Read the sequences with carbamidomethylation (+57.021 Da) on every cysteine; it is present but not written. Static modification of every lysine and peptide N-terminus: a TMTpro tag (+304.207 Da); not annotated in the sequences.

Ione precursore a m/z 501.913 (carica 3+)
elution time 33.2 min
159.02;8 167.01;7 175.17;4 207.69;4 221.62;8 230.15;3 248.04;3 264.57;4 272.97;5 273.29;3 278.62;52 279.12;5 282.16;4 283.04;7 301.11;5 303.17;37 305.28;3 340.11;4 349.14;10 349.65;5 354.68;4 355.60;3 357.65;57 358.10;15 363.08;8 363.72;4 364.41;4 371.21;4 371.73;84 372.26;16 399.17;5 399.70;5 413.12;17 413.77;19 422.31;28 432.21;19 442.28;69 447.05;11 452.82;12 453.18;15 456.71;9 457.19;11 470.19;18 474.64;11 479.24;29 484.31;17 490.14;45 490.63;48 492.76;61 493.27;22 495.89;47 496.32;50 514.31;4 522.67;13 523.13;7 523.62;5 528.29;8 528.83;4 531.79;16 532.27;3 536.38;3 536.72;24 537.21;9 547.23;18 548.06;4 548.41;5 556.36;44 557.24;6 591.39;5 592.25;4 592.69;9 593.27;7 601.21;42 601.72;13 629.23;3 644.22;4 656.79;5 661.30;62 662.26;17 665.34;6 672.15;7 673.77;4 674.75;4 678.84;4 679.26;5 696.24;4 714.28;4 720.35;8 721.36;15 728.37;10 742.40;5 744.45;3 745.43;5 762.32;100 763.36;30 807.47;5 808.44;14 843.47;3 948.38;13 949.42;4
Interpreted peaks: y1 175.17 | y2 303.17 | y3 432.21 | y4 547.23 | y5 661.30 | y6 762.32 | y7 948.38 | y7++ 474.64 | y8++ 531.79 | b1 442.28 | b2 556.36 | b2++ 278.62 | b3 742.40 | b3++ 371.73 | b4 843.47 | b4++ 422.31 | b5++ 479.24 | b6++ 536.72 | b7++ 601.21 | b8++ 665.34 | b5-H2O++ 470.19 | precursor-H2O+++ 495.89 | Imm-W 159.02 | y4 isotope 548.06 | b2 isotope 557.24 | y5 isotope 662.26 | y6 isotope 763.36 | y7 isotope 949.42
Putative peptide: HNWTNDEQR
Certainty: high
Mods: only the fixed ones
Calculated monoisotopic mass: 1502.7187 Da
Bond coverage: 8 of 8
Source protein: Uricase (KY5_6544, A0A291QJ10)
Position in protein: 195-203
Organism: Streptomyces formicae
Neutral mass: 1502.717 Da
Order not fixed by the main ion series: none

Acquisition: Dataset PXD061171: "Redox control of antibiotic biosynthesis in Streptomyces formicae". Sample organism: Streptomyces formicae. Peptides were generated by digestion with trypsin. The measurements used Orbitrap Eclipse as the mass spectrometer and CID for fragmentation. Fragment m/z values are accurate only to about 0.5.